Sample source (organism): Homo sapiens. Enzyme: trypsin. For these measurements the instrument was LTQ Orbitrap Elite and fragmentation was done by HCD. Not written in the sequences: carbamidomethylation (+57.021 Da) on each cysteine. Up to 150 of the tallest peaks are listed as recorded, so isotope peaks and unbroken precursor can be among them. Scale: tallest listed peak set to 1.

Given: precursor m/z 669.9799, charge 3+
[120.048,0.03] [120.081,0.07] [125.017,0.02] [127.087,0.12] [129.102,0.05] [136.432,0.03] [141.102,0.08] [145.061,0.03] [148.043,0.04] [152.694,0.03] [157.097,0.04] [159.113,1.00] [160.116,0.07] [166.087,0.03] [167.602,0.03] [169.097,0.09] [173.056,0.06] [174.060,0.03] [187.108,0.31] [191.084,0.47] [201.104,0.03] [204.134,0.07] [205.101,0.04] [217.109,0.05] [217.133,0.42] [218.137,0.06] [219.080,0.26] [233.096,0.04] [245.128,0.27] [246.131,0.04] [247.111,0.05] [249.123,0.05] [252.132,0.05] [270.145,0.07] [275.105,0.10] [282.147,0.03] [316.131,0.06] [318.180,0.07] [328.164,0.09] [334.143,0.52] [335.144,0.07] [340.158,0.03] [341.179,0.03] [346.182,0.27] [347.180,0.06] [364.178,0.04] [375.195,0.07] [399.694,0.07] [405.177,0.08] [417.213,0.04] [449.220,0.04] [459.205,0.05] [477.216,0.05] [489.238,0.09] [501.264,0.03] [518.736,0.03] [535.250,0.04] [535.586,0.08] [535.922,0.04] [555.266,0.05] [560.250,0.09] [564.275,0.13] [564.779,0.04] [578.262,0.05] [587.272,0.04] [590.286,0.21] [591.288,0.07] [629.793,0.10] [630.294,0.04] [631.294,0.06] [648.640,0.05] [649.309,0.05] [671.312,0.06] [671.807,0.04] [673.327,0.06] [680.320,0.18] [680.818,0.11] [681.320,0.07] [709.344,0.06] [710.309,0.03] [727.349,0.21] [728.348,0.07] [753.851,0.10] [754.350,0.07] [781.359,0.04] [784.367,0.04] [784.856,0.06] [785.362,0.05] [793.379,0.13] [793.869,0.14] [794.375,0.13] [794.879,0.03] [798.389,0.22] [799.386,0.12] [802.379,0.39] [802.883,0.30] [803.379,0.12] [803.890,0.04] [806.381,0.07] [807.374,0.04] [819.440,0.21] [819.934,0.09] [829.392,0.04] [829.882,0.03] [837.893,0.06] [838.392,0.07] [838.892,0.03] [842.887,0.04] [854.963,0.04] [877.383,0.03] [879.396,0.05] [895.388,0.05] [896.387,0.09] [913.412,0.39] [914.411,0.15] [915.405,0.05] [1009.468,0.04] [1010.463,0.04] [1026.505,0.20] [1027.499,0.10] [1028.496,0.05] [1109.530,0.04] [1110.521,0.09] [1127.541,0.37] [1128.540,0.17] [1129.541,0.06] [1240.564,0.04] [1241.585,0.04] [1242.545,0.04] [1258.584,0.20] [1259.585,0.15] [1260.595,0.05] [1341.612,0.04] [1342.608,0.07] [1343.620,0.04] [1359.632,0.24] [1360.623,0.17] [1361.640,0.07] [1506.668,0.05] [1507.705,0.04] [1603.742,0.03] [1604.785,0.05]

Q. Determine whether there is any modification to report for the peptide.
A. Yes, modified as follows: oxidation on M3.

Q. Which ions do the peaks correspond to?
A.
y2 204.134
y3 318.180
y4 375.195
y5 489.238
y5++ 245.128
y6 590.286
y7 727.349
y7++ 364.178
y8 798.389
y8++ 399.694
y9 913.412
y10 1026.505
y11 1127.541
y11++ 564.275
y12 1258.584
y12++ 629.793
y13 1359.632
y13++ 680.320
y14++ 753.851
y15 1603.742
y15++ 802.379
y16++ 837.893
b2 187.108
b3 334.143
b4 405.177
b6 649.309
y1-H2O 129.102
y7-H2O 709.344
y7-NH3 710.309
y8-NH3 781.359
y9-H2O 895.388
y9-NH3 896.387
y10-NH3 1009.468
y11-H2O 1109.530
y11-NH3 1110.521
y11-H2O++ 555.266
y12-H2O 1240.564
y13-H2O 1341.612
y13-NH3 1342.608
y15-H2O++ 793.379
y15-NH3++ 793.869
y16-NH3++ 829.392
b2-H2O 169.097
b3-CH4SO 270.145
b3-H2O 316.131
b4-CH4SO 341.179
b6-H2O 631.294
a2 159.113
internal M(ox)A-CO 191.084
internal TM-CO 205.101
internal M(ox)A 219.080
internal TM 233.096
internal VM(ox) 247.111
internal FT 249.123
internal APFT 417.213
internal PFTM 477.216
internal PFTMT 578.262
imm F 120.081
a2 isotope 160.116
b3 isotope 335.144
y11++ isotope 564.779
y6 isotope 591.288
y12++ isotope 630.294
y13++ isotope 680.818
y13++ 2nd isotope 681.320
y7 isotope 728.348
y14++ isotope 754.350
y15-NH3++ isotope 794.375
y15-NH3++ 2nd isotope 794.879
y8 isotope 799.386
y15++ isotope 802.883
y15++ 2nd isotope 803.379
y16++ isotope 838.392
y16++ 2nd isotope 838.892
y9 isotope 914.411
y10-NH3 isotope 1010.463
y11 isotope 1128.540
y11 2nd isotope 1129.541
y12 isotope 1259.585
y12 2nd isotope 1260.595
y13-NH3 isotope 1343.620

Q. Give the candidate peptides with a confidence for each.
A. SVM(ox)APFTMTIDAHTNGNGK
How sure: 99%
Not ruled out: none

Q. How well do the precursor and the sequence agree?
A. Error -0.6 ppm vs. calculated m/z 669.9803.